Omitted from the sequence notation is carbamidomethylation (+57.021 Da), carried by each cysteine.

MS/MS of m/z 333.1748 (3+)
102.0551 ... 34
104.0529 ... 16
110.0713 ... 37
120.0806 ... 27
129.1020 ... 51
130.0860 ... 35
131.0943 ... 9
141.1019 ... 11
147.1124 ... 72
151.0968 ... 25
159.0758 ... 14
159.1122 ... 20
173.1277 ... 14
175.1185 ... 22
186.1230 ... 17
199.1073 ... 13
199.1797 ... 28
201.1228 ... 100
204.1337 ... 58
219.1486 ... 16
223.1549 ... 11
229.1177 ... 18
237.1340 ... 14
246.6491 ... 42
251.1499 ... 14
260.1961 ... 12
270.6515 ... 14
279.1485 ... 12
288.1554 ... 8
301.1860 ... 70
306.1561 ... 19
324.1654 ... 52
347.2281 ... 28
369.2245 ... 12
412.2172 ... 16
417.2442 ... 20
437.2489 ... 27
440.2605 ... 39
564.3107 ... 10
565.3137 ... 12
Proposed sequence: SVHIMEPGK (confidence 0.99)
Intensity explained: 55% | Bonds covered: 5 of 8 | Neutral mass: 996.503 Da
Identified fragments:
102.0551	imm(E)
104.0529	imm(M)
110.0713	imm(H)
129.1020	y1-18
130.0860	y1-17
147.1124	y1
151.0968	y3^2
159.1122	a2
186.1230	y2-18
204.1337	y2
223.1549	HI-28 internal
237.1340	VH internal
251.1499	HI internal
301.1860	y3
306.1561	b3-18
324.1654	b3
412.2172	y4-18
437.2489	b4

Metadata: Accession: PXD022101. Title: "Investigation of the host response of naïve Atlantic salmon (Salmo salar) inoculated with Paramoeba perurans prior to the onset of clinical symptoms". Sample: Salmo salar. The sample: material: blood serum. Digestion protease: trypsin. The peptide ions were fragmented by HCD; the mass spectrometer was Q Exactive.